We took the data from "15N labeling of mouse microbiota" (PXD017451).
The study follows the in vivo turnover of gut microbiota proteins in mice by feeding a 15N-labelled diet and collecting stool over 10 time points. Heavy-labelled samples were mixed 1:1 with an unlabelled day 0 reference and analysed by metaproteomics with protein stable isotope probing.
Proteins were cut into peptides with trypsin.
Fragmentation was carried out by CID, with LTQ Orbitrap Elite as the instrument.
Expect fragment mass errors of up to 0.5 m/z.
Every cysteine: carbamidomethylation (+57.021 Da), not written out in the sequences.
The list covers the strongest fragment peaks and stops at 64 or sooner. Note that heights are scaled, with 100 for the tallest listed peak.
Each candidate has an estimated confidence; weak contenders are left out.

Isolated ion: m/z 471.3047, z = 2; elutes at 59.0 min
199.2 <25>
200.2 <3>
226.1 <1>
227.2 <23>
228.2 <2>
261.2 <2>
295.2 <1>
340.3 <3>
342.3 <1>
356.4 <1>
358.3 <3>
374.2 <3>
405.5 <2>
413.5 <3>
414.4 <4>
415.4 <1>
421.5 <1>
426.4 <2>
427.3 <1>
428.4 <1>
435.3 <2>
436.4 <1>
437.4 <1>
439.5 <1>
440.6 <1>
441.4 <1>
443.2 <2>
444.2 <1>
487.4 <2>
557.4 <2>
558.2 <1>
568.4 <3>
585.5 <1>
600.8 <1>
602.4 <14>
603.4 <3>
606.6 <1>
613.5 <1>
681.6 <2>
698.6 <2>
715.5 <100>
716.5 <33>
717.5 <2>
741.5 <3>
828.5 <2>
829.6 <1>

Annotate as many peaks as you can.
199.2 is a2, 227.2 is b2, 340.3 is b3, 358.3 is y6(2+), 374.2 is y3, 487.4 is y4, 568.4 is b5, 602.4 is y5, 603.4 is y5 M+1, 681.6 is b6, 715.5 is y6, 716.5 is y6 M+1

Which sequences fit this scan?
LIIDLINK (confidence 98%)

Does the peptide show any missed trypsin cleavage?
Count: 0.

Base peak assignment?
m/z 715.5 represents y6, namely the last 6 residues (IDLINK), charge 1+.